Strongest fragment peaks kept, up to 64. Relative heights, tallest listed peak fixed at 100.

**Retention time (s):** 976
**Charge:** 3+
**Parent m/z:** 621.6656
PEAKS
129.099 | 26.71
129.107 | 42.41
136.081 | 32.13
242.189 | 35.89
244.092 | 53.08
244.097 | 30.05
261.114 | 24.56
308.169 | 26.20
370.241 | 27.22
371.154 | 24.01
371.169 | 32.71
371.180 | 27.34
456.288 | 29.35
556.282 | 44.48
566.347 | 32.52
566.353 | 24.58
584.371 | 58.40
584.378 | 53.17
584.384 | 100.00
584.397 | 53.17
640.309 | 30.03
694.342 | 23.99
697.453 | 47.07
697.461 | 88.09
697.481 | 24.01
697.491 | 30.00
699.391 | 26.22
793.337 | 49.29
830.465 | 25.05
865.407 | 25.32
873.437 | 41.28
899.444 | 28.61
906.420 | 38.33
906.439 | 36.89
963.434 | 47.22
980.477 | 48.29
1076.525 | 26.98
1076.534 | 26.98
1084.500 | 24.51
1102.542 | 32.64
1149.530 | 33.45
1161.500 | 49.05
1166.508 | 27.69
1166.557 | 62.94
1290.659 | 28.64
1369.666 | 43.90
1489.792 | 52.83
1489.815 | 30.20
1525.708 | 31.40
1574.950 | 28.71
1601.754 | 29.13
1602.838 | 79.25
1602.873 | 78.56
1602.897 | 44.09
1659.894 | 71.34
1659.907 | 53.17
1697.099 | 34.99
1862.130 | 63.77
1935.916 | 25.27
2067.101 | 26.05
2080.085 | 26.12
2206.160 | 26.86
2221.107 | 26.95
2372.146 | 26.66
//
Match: LKQTIIPDYRNM[Oxidation]IGQG - fairly confident, 90%
Mass error: +1.6 ppm | Matched intensity: 27% | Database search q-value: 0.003 | Neutral mass: 1861.975 Da | Order not shown by the fragments: L1-K2, T4-I5, P7-M12, Q15-G16
Identified fragments:
b2 242.189
y3-NH3 244.092
y3 261.114
b3 370.241
int QTII 456.288
b5 584.378
y11^2 640.309
b6 697.461
int PDYRNM[Oxidation] 793.337
b14^2 830.465
y10-CH4SO 1102.542
y10 1166.508
b12 1489.792
b13 1602.873
b14 1659.894

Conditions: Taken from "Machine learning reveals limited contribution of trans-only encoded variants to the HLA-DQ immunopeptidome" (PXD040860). The sample is from Homo sapiens. Sample conditions: run type: fraction series; strain: IHW09023; material: HLA-homozygous B lymphoblastoid cells; medium: RPMI with 15% fetal bovine serum and sodium pyruvate; extract: HLA-DQ-bound peptides (SPVL3 antibody affinity eluate); fraction: RP-HPLC fraction 22. The experiment did not involve protease digestion of the sample. Which instrument? TripleTOF 5600.